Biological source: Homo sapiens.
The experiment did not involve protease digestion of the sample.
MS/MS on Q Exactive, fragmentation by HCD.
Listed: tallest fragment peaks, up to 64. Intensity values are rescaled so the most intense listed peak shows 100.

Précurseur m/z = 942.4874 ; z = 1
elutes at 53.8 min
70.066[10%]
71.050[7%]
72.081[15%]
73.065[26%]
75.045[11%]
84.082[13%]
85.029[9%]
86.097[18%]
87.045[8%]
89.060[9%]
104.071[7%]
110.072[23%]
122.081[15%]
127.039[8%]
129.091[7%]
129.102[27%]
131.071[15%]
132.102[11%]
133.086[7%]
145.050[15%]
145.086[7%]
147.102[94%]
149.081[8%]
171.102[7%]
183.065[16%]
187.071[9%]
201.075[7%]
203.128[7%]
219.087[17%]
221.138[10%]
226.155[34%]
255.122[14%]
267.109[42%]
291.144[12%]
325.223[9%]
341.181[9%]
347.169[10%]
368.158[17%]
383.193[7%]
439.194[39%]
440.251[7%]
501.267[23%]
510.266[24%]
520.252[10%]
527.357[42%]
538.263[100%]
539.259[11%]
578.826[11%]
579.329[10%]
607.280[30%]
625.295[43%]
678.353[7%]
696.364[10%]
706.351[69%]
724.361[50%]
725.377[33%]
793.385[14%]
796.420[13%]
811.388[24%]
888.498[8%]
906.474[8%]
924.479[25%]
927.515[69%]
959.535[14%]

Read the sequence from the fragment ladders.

The precursor's neutral mass is 941.480 Da, given m/z 942.4874 and charge 1+.

We read the b series from the N-terminus, starting from a proton (1.007):
b2 267.109: +266.102 = possibly E + H (order not shown)
b3 368.158: +101.049 = T
b4 439.194: +71.036 = A
b5 538.263: +99.069 = V
b6 625.295: +87.032 = S
b7 724.361: +99.066 = V
b8 811.388: +87.027 = S
From the last b ion to the whole peptide (MH+, less water): 113.09 = L/I

Together the steps give (266.102 Da)TAVSVSL, with each open stretch written as its mass. Leu and Ile weigh the same, so both are written L.

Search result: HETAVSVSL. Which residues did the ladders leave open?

Gap 266.102 -> HE (266.102)
Calculated mass 941.482 Da; observed 941.480 Da.

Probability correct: 0.99
Assigned peaks: y1 (132.102), b2 (267.109), b3 (368.158), b4 (439.194), b5 (538.263), b6 (625.295), b7 (724.361), b8 (811.388), b5-H2O (520.252), b6-H2O (607.280), b7-H2O (706.351), b8-H2O (793.385), a5 (510.266), a7 (696.364), parent-H2O (924.479), immonium V (72.081), immonium L/I (86.097), immonium H (110.072)